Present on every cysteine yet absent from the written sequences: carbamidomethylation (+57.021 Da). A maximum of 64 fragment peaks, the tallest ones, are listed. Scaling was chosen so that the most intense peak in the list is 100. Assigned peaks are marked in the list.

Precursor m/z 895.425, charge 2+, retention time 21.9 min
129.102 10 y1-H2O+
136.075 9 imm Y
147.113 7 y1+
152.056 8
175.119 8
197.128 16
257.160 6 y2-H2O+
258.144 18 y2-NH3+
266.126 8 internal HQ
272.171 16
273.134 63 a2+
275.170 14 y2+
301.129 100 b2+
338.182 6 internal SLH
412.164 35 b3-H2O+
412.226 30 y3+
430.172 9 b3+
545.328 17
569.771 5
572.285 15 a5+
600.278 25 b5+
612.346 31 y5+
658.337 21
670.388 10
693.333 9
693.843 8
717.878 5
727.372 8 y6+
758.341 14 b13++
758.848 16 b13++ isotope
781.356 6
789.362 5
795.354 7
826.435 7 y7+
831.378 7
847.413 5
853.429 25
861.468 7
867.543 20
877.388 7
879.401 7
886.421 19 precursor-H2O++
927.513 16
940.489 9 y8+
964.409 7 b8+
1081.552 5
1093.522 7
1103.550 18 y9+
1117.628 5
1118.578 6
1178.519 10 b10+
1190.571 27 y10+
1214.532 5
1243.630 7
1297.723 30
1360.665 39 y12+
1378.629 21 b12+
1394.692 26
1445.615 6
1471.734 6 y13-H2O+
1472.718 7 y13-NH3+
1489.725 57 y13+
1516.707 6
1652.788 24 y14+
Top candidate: HYEGLSYNVDSLHQK (prob. 0.99)
Protein match: Disintegrin and metalloproteinase domain-containing protein 10 (ADAM10, O14672)
Residues: 31-45
Precursor neutral mass: 1788.835 Da
Order not fixed by the main ion series: G4-L5, S11-L12

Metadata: The sample was sourced from Homo sapiens. The sample: run type: fraction series; strain: MHCC97H; material: cells; health: hepatocellular carcinoma; method: Q Exactive, data-dependent LC-MS/MS; fraction: fraction 2. Dissociation method: HCD.